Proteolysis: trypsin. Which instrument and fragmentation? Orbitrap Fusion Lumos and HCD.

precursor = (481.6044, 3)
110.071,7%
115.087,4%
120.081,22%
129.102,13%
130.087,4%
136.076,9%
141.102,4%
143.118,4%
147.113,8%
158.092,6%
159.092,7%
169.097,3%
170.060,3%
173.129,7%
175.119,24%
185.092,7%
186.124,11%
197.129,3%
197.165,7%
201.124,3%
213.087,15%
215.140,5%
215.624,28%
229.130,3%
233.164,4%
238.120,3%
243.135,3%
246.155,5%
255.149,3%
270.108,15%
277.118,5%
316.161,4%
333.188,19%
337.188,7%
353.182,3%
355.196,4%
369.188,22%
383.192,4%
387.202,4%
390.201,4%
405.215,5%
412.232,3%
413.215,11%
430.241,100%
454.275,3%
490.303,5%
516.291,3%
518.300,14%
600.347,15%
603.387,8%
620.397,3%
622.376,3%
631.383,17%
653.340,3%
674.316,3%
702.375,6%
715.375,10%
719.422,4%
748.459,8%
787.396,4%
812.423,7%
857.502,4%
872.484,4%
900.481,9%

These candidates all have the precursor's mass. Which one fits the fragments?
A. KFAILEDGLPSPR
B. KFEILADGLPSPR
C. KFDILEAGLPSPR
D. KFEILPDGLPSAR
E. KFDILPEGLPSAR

KFEILPDGLPSAR (D). Tally of matched b and y ions: 1 for A, 5 for B, 1 for C, 12 for D and 7 for E.

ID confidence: very high, 99%
Marked peaks:
m/z 120.081: imm. F
m/z 158.092: y1-NH3
m/z 175.119: y1
m/z 185.092: internal PS
m/z 213.087: internal PD
m/z 215.140: internal EI-CO
m/z 215.624: y4^2
m/z 229.130: y2-NH3
m/z 243.135: internal EI
m/z 246.155: y2
m/z 270.108: internal PDG
m/z 277.118: internal FE
m/z 316.161: y3-NH3
m/z 333.188: y3
m/z 355.196: internal GLPS
m/z 383.192: internal LPDG
m/z 387.202: b3-H2O
m/z 390.201: internal FEI
m/z 405.215: b3
m/z 412.232: y4-H2O
m/z 413.215: y4-NH3
m/z 430.241: y4
m/z 490.303: a4
m/z 518.300: b4
m/z 600.347: y6
m/z 603.387: a5
m/z 631.383: b5
m/z 715.375: y7
m/z 812.423: y8
m/z 872.484: a8
m/z 900.481: b8